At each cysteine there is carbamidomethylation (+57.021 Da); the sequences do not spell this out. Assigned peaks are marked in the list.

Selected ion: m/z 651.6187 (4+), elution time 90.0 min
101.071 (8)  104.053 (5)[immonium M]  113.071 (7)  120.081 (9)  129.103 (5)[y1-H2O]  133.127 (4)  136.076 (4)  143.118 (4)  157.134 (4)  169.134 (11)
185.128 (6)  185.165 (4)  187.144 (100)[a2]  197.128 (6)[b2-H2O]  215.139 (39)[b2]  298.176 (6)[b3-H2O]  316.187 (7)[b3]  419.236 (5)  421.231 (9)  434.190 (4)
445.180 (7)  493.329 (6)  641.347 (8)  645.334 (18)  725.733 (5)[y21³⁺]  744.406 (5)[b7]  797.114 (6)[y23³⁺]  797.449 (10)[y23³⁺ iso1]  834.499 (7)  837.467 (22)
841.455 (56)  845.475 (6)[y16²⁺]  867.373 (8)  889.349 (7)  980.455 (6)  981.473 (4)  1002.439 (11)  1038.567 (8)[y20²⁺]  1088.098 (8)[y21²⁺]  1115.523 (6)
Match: TLTIVDTGIGMTKADLINNLGTITK, 90%
PTMs: none; Elemental formula: C113H199N29O38S; Precursor mass error: +7.9 ppm; Bonds covered: 6 of 24; Source protein: Putative heat shock protein HSP 90-alpha A4 (HSP90AA4P, Q58FG1); Protein positions: 28-52; Species: Homo sapiens; Neutral mass: 2602.446 Da; Order not fixed by the main ion series: T1-L2, D6-T7, G8-I9, G10-K25

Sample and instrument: The sample analysed here came from Homo sapiens. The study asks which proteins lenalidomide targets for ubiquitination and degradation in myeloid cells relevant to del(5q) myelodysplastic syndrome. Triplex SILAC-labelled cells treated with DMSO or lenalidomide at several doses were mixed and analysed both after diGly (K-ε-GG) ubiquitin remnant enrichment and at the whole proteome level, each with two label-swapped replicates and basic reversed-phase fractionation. Sample conditions: extract: whole proteome; method: triplex SILAC (light/medium/heavy), basic reversed-phase fractionation, Q Exactive; silac mix: light DMSO, medium lenalidomide 1 uM, heavy lenalidomide 10 uM; fraction: 03. enzyme=trypsin. Dissociation method: HCD.